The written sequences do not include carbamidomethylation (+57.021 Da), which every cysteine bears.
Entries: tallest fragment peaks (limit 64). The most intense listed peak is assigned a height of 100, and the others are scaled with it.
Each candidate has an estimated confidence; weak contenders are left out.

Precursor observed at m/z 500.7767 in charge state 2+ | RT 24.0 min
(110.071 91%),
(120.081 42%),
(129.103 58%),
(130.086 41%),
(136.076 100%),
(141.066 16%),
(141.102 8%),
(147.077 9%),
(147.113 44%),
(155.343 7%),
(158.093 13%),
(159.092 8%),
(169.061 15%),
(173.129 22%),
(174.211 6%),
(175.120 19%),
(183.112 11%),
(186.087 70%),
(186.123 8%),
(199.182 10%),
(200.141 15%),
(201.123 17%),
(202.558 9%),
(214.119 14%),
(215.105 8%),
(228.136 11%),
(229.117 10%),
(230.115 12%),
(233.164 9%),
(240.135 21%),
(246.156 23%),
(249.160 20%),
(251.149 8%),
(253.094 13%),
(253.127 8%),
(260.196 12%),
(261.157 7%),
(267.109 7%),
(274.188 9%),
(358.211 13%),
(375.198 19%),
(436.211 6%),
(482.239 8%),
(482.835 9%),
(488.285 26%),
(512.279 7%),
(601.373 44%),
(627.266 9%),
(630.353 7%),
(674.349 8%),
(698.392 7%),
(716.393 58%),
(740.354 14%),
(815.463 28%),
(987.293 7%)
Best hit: ANVDLIEAR (almost certain)
Modified residues: none; Calculated monoisotopic mass: 999.5349 Da; Precursor error: +3.9 ppm; Matched intensity: 29%; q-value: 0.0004; Order not shown by the fragments: A1-N2
Fragment matches: b2 186.09, y6 716.39, y5 601.37, y7 815.46, y4 488.29, y2 246.16, y3 375.20, y1 175.12, b2-NH3 169.06, a2 158.09, y6-H2O 698.39

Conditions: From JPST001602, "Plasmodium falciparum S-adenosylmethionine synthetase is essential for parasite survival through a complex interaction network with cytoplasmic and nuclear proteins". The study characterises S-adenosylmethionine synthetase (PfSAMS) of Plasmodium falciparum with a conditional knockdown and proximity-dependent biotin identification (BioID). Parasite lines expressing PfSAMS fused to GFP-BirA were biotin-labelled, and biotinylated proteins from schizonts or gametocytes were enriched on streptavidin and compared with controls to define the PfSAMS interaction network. Sample conditions: organism: Plasmodium falciparum; strain: NF54; extract: streptavidin pull-down of biotinylated proteins; method: nanoLC-MS/MS Orbitrap Exploris 480 DDA positive mode. Digestion was done with trypsin. Peptide fragmentation: HCD.